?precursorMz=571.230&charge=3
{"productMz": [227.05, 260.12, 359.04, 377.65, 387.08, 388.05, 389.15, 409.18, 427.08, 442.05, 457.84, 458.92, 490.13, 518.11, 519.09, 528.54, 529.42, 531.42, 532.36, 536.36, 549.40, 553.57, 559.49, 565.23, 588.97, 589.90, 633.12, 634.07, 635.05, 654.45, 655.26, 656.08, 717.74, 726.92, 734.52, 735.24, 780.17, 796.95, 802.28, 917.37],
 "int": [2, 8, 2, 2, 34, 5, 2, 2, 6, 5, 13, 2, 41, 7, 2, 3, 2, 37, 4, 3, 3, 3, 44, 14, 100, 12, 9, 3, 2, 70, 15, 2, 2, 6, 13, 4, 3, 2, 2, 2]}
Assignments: {"y2 +IK": 260.12, "y7^2": 457.84, "y8^2 +F": 531.42, "y9^2 +D": 588.97, "y10^2 +M": 654.45, "y11^2 +C(+57.02)": 734.52, "y11^3": 490.13, "y12^3 +D": 528.54, "b11^2": 726.92, "b2-18": 227.05, "b4-18": 518.11, "b5-18": 633.12, "b6-18": 780.17, "b11-18^2": 717.74, "b3-18 or y9-18^3": 387.08, "precursor-18^3": 565.23, "b4-18 M+1": 519.09, "b5-18 M+1": 634.07}
Leading candidate: EDC(+57.02)MDFC(+57.02)IEHDIK - firm
Modified residues: carbamidomethylation on C3 and carbamidomethylation on C7; Share of listed intensity explained: 75%; Bond coverage: 7 of 12; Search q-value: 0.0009; Measured neutral mass: 1710.668 Da

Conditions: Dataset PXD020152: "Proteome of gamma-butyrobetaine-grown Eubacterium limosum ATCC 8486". organism=Eubacterium limosum. Experimental condition: strain: ATCC 8486; genome: CP019962.1; material: cells; treatment: gamma-butyrobetaine as growth substrate; dose: 50 mM; medium: defined anaerobic low salt medium. Peptides were produced with trypsin as the protease. Spectrometer: Orbitrap Fusion. MS2 resolution: low (0.5 m/z tolerance).